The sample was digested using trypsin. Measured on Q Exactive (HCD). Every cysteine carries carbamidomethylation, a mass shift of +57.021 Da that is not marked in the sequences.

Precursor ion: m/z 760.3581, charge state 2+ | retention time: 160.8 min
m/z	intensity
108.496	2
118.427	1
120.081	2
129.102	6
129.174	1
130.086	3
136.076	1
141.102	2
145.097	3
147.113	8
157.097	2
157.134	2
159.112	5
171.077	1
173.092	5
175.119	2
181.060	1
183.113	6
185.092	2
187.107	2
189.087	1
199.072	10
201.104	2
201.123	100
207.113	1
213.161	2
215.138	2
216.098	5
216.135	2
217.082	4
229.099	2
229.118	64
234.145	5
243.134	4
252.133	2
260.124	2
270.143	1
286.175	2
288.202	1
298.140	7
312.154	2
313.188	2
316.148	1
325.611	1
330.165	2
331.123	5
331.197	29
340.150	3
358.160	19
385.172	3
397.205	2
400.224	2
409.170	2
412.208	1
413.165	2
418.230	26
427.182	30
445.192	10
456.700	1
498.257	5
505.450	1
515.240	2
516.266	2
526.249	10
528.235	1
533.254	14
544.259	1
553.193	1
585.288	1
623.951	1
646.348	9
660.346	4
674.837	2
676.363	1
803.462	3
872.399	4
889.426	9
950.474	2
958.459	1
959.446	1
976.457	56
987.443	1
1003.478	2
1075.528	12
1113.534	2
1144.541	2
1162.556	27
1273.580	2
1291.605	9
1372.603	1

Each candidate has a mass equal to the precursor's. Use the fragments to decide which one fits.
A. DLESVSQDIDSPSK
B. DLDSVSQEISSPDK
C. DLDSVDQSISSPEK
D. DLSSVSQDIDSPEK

DLESVSQDIDSPSK, option A. Tally of matched b and y ions: 14 for A, 5 for B, 4 for C and 4 for D.

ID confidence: very high, 99%
What each peak is:
| m/z | ion |
|---|---|
| 129.102 | y1-H2O |
| 130.086 | y1-NH3 |
| 147.113 | y1 |
| 157.097 | SP-CO internal |
| 159.112 | SV-CO internal |
| 185.092 | SP internal |
| 187.107 | SV internal |
| 189.087 | ES-CO internal |
| 199.072 | ES-H2O internal |
| 201.123 | a2 |
| 215.138 | LE-CO internal |
| 216.098 | SQ internal |
| 216.135 | y2-H2O |
| 217.082 | ES internal |
| 229.118 | b2 |
| 234.145 | y2 |
| 243.134 | LE internal |
| 298.140 | ESV-H2O internal |
| 313.188 | y3-H2O |
| 316.148 | ESV internal |
| 330.165 | a3 |
| 331.123 | SQD internal |
| 331.197 | y3 |
| 340.150 | b3-H2O |
| 358.160 | b3 |
| 418.230 | y4 |
| 427.182 | b4-H2O |
| 445.192 | b4 |
| 515.240 | y5-H2O |
| 516.266 | a5 |
| 526.249 | b5-H2O |
| 533.254 | y5 |
| 544.259 | b5 |
| 872.399 | y8-NH3 |
| 889.426 | y8 |
| 976.457 | y9 |
| 1075.528 | y10 |
| 1144.541 | y11-H2O |
| 1162.556 | y11 |
| 1273.580 | y12-H2O |
| 1291.605 | y12 |